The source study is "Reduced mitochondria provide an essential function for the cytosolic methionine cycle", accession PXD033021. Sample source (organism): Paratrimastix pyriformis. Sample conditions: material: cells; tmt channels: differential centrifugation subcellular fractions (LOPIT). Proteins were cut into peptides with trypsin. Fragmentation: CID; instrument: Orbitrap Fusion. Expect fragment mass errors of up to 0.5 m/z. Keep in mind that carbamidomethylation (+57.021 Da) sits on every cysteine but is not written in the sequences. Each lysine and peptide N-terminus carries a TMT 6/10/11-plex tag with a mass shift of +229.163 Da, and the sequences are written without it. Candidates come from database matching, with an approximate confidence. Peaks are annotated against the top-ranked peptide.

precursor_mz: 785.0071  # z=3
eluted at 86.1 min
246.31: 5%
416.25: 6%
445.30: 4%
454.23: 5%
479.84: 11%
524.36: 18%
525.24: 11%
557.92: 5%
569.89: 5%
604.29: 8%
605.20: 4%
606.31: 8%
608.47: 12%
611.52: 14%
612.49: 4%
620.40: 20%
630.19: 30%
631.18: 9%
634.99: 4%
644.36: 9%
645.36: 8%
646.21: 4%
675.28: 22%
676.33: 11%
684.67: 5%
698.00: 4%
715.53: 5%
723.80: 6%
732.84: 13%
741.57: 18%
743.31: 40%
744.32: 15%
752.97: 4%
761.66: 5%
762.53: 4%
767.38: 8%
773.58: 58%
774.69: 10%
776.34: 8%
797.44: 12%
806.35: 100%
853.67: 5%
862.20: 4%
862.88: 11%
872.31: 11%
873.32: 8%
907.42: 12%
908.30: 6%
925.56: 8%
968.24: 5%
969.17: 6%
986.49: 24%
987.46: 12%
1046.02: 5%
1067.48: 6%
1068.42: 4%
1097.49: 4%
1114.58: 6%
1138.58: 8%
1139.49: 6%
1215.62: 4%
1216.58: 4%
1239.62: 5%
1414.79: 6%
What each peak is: 806.35 [b5]; 743.31 [y7]; 630.19 [y6]; 986.49 [y9]; 675.28 [b4]; 620.40 [b9++]; 741.57 [b11++]; 744.32 [y7 isotope]; 611.52 [b9-H2O++]; 987.46 [y9 isotope]; 608.47 [y11++]; 907.42 [b6]; 872.31 [y8]; 862.88 [b13++]; 676.33 [b4 isotope]; 631.18 [y6 isotope]; 1138.58 [b8]; 604.29 [b3]; 1139.49 [b8 isotope]; 1067.48 [b7]; 1114.58 [y10]; 908.30 [b6 isotope]; 723.80 [y13++]; 1239.62 [b9]; 557.92 [y10++]; 1068.42 [b7 isotope]; 1215.62 [y11]; 605.20 [b3 isotope]
First choice: CDVAMTCATQNELN[Ammonia-loss]GDDAR
Est. probability: 70%
Precursor neutral mass: 2351.999 Da